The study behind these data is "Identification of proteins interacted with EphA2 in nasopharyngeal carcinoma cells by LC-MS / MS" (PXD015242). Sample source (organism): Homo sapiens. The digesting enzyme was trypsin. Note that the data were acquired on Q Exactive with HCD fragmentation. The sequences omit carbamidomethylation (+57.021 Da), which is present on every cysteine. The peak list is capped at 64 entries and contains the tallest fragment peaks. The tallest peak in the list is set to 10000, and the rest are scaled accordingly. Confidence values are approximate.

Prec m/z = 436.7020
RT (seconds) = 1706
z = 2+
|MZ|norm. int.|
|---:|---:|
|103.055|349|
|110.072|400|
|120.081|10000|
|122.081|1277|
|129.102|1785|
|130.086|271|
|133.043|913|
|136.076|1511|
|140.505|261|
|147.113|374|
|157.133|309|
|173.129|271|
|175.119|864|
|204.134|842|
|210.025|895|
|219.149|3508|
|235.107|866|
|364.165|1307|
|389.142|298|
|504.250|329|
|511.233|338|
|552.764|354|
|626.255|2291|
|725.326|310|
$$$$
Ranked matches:
* FVDFCGK (prob. 99%)
Molecular formula: C40H57N9O11S; Explained intensity: 73%; Backbone bonds with an ion: 6 of 6; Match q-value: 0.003; Protein match: Leucine-rich repeat-containing protein 58 (LRRC58, Q96CX6); Location: 315-321; Organism: Homo sapiens; Measured neutral mass: 871.389 Da; Residues the ladder does not order: none
Peak assignments:
m/z 120.081: imm. F
m/z 129.102: y1-H2O
m/z 130.086: y1-NH3
m/z 133.043: imm. C(cam)
m/z 147.113: y1
m/z 204.134: y2
m/z 219.149: a2
m/z 364.165: y3
m/z 511.233: y4
m/z 626.255: y5
m/z 725.326: y6